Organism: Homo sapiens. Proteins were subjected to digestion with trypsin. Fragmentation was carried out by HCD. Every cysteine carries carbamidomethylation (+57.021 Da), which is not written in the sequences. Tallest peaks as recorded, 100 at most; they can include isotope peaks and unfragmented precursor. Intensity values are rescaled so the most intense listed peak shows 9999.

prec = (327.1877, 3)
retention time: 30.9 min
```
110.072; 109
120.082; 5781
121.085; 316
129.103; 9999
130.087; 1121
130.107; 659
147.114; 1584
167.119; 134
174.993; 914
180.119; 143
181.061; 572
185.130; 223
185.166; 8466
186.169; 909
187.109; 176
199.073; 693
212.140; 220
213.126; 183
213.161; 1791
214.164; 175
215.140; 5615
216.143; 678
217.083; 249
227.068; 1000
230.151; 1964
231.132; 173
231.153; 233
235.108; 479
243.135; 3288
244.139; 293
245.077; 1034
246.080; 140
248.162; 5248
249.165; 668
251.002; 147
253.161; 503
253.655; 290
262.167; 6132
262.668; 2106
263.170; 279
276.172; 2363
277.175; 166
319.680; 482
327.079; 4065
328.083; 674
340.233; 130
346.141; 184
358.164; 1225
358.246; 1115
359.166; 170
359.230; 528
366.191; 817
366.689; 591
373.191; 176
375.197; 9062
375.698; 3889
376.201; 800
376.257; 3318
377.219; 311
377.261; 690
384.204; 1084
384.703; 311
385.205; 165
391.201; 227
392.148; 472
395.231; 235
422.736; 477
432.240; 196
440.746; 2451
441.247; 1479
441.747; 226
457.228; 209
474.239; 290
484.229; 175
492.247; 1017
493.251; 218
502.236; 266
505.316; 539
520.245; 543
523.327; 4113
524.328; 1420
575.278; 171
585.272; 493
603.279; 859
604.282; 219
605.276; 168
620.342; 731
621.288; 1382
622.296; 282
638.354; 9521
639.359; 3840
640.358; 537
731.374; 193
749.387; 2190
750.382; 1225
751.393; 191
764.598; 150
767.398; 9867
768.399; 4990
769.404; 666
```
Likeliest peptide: VIEDFKTK - 0.99
PTMs: none | Elemental formula: C45H74N10O14 | Calculated mass: 978.5386 Da | Precursor error: +2.7 ppm | Backbone bonds with an ion: 7 of 7 | From protein: V-type proton ATPase subunit C 2 (ATP6V1C2, Q8NEY4) | Location: 232-239 | Neutral mass: 978.541 Da | Order taken from the database: none
Annotation: 120.082: F immonium | 121.085: F immonium isotope | 129.103: y1-H2O | 130.087: y1-NH3 | 130.107: y1-H2O isotope | 147.114: y1 | 180.119: y3-NH3 2+ | 185.166: a2 | 186.169: a2 isotope | 213.161: b2 | 214.164: b2 isotope | 215.140: int(IE-CO) | 216.143: int(IE-CO) isotope | 217.083: int(ED-CO) | 227.068: int(ED-H2O) | 230.151: y2-H2O | 231.132: y2-NH3 | 231.153: y2-H2O isotope | 243.135: int(IE) | 244.139: int(IE) isotope | 245.077: int(ED) | 246.080: int(ED) isotope | 248.162: y2 | 249.165: y2 isotope | 253.161: y4-H2O 2+ | 253.655: y4-NH3 2+ | 262.167: y4 2+ | 262.668: y4 2+ isotope | 263.170: y4 2+ 2nd isotope | 276.172: int(FK) | 277.175: int(FK) isotope | 319.680: y5 2+ | 358.164: int(IED) | 358.246: y3-H2O | 359.166: int(IED) isotope | 359.230: y3-NH3 | 375.197: y6-H2O 2+ | 375.698: y6-H2O 2+ isotope | 376.201: y6-H2O 2+ 2nd isotope | 376.257: y3 | 377.219: int(FKT) | 377.261: y3 isotope | 384.204: y6 2+ | 384.703: y6 2+ isotope | 385.205: y6 2+ 2nd isotope | 391.201: int(DFK) | 392.148: int(EDF) | 440.746: y7 2+ | 441.247: y7 2+ isotope | 441.747: y7 2+ 2nd isotope | 457.228: b4 | 492.247: int(DFKT) | 493.251: int(DFKT) isotope | 505.316: y4-H2O | 520.245: int(EDFK) | 523.327: y4 | 524.328: y4 isotope | 620.342: y5-H2O | 638.354: y5 | 639.359: y5 isotope | 640.358: y5 2nd isotope | 749.387: y6-H2O | 767.398: y6 | 768.399: y6 isotope | 769.404: y6 2nd isotope